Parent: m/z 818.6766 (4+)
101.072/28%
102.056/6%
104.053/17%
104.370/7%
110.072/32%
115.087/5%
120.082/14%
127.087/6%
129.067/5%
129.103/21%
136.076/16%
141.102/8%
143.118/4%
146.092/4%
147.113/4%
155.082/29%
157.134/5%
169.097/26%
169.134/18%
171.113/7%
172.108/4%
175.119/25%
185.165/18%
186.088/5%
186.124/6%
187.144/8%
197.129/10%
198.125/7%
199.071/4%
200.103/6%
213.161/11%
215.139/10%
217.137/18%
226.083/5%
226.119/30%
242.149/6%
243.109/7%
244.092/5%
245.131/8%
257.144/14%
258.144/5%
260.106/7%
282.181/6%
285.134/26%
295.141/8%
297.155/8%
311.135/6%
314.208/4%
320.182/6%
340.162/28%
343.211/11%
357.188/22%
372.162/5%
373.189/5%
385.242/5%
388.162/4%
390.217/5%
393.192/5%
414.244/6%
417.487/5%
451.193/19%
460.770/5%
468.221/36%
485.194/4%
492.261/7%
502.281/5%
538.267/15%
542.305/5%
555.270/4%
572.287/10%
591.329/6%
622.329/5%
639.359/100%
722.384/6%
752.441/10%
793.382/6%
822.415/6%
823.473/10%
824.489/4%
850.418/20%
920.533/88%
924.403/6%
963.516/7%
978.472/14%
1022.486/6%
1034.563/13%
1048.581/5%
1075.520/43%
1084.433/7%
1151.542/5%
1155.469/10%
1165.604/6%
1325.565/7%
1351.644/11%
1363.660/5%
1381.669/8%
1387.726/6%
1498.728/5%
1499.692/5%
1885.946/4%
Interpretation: IMQQAAQDAGKPTSSSLGLPGANQPAIPQAPAR
Match confidence: 0.90
Modified residues: none
Chemical formula: C139H231N43O46S
Calculated monoisotopic mass: 3270.6779 Da
Matched intensity: 43%
Bonds covered: 13 of 32
Protein match: Protein HflK (hflK, A0A0H3LP34)
Protein positions: 324-356
Taxon: Bordetella bronchiseptica
Ions assigned: {"101.07": "immonium Q", "104.05": "immonium M", "172.11": "y3++", "175.12": "y1+", "217.14": "a2+", "226.12": "PGA internal", "243.11": "GAN internal", "244.09": "DAG internal", "245.13": "b2+", "258.14": "SLG internal", "282.18": "PAI internal", "297.16": "QPA internal", "320.18": "y6++", "340.16": "NQP internal", "343.21": "y3+", "373.19": "b3+", "388.16": "MQQ internal", "414.24": "y4+", "460.77": "y9++", "468.22": "PGANQ internal", "542.31": "y5+", "555.27": "b5-NH3+", "572.29": "b5+", "622.33": "y6-NH3+", "639.36": "y6+", "752.44": "y7+", "823.47": "y8+", "920.53": "y9+", "1048.58": "y10+", "1387.73": "y14+"}
Probably mixed in: LVSGEHVGALAMSEPGAGSDVVSMR (3+, m/z 819.40): b2+ 213.16, y3+ 393.19, y4+ 492.26, y5+ 591.33, b7+ 722.38, y7+ 793.38, y10+ 978.47, b11+ 1034.56, y11+ 1075.52, b12+ 1165.60, b14+ 1381.67

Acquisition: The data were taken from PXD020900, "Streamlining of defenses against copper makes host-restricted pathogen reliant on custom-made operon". Species sampled: Bordetella bronchiseptica. Proteolytic enzyme: trypsin. Instrument used: Q Exactive.